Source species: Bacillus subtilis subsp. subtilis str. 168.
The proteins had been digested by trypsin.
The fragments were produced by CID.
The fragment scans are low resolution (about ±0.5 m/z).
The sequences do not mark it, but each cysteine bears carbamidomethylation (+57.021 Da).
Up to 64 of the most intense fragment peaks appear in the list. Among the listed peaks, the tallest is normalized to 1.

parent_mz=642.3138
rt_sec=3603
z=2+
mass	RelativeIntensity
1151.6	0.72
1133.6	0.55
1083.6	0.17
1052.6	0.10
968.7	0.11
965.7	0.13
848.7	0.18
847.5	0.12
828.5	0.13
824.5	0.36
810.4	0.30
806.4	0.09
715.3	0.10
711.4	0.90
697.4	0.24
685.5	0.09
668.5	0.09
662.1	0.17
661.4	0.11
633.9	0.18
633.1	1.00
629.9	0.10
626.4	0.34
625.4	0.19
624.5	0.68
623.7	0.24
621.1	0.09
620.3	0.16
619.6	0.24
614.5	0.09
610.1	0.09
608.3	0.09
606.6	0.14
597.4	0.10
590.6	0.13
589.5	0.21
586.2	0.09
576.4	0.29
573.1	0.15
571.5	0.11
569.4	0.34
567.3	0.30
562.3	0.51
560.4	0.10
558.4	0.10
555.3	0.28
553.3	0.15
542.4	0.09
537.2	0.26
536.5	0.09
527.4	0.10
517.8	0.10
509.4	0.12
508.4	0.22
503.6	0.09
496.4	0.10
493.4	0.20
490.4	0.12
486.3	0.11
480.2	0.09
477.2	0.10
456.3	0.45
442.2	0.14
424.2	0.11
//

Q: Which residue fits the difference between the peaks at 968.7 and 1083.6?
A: That is a gap of 114.9, so it matches aspartate (D) (residue mass 115.0).

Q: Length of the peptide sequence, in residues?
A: 13 residues in total.

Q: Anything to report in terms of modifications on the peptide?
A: No, nothing to report.

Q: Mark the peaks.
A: 569.4 = y5+; 711.4 = y7+ +AA; 824.5 = y8+ +I; 968.7 = y10+ +GS; 1083.6 = y11+ +D; 542.4 = y11++; 715.3 = b8+; 828.5 = b9+ +L; 1052.6 = b11+ +HS; 1151.6 = b12+ +V; 442.2 = b5-H2O+; 555.3 = b6-H2O+; 626.4 = b7-H2O+; 697.4 = b8-H2O+; 810.4 = b9-H2O+; 1133.6 = b12-H2O+; 456.3 = y4+ or y9++; 633.1 = precursor-H2O++

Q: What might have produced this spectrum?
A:
* EADGSIAALHSVN (prob. 0.99)

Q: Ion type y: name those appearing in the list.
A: y5, y7, y8, y10 and y11.

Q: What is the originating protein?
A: Flagellin (hag, P02968), residues 183 to 195.

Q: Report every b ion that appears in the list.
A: b8, b9, b11 and b12.